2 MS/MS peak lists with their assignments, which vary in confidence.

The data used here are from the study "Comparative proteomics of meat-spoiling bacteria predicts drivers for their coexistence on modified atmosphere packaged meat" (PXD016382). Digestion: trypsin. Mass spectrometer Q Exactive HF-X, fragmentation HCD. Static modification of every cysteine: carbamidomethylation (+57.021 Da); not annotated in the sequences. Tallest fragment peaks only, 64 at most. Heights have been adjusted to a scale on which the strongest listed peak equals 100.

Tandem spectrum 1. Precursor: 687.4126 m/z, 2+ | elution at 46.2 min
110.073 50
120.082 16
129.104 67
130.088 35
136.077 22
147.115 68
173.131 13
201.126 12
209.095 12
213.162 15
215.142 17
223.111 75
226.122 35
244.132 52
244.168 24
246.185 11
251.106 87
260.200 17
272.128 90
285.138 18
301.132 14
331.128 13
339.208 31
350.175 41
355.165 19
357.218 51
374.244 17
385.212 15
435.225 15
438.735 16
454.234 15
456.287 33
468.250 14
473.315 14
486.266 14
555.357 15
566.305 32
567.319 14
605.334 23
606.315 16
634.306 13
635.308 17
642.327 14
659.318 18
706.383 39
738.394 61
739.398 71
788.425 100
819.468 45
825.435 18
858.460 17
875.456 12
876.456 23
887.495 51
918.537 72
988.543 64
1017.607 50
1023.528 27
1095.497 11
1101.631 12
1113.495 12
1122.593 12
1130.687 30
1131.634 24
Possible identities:
1. DKLVVLTGLSGSGK (prob. 50%)
2. DKLVVITGLSGSGK (prob. 50%)
The I/L forms fit the peaks equally well.
Peak annotations (best match):
147.115  y1+
435.225  y5+
605.334  y7+
706.383  y8+
819.468  y9+
918.537  y10+
1017.607  y11+
1130.687  y12+
244.132  b2+
357.218  b3+
456.287  b4+
555.357  b5+
129.104  y1-H2O+
130.088  y1-NH3+
226.122  b2-H2O+
339.208  b3-H2O+
Likely also present: SYVFHPYSMIK (2+, m/z 686.35): b2+ 251.106, y2+ 260.200, b3+ 350.175, b5+ 634.306, y6+ 738.394, y7+ 875.456

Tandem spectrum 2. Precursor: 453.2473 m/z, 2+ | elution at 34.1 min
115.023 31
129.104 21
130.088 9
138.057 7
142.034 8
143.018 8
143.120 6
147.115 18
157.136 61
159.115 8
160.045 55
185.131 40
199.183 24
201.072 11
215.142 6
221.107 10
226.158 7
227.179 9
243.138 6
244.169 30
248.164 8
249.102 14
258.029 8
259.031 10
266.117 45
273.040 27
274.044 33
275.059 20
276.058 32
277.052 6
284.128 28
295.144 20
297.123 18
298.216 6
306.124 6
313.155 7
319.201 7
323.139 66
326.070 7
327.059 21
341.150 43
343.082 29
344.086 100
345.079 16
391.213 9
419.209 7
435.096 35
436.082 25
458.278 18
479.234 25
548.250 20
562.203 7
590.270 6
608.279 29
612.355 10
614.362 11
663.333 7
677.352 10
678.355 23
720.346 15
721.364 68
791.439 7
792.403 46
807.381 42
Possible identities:
1. LALECATK (prob. 50%)
2. IALECATK (prob. 50%)
The I/L forms fit the peaks equally well.
Peak annotations (best match):
147.115  y1+
248.164  y2+
319.201  y3+
479.234  y4+
608.279  y5+
721.364  y6+
792.403  y7+
185.131  b2+
298.216  b3+
129.104  y1-H2O+
130.088  y1-NH3+
590.270  y5-H2O+
157.136  a2+